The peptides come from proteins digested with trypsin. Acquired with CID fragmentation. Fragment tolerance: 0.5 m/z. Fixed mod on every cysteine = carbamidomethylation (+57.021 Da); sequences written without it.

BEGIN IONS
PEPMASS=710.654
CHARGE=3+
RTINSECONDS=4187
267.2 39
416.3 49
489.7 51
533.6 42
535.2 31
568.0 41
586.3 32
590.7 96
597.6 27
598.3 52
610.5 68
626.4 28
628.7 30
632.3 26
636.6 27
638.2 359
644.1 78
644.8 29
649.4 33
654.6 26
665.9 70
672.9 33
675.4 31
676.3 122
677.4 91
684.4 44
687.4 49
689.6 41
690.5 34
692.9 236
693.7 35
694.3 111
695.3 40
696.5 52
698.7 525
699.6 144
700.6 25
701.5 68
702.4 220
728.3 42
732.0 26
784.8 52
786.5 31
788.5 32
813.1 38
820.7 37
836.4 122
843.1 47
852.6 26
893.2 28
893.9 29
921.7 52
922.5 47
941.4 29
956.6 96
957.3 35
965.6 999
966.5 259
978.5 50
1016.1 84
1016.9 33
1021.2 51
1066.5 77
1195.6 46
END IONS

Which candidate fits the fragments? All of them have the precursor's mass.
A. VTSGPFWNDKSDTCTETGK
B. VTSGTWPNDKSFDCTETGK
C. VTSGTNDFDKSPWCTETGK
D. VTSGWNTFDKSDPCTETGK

The answer is VTSGTNDFDKSPWCTETGK, option C. Matches (b and y ions) = 7 for A, 11 for B, 14 for C and 7 for D.

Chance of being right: 0.99
Marked peaks: 535.2 y5; 978.5 y8; 728.3 y12++; 843.1 y14++; 965.6 y17++; 1016.1 y18++; 675.4 b7; 416.3 y4-H2O; 956.6 y17-H2O++; 638.2 y17-H2O+++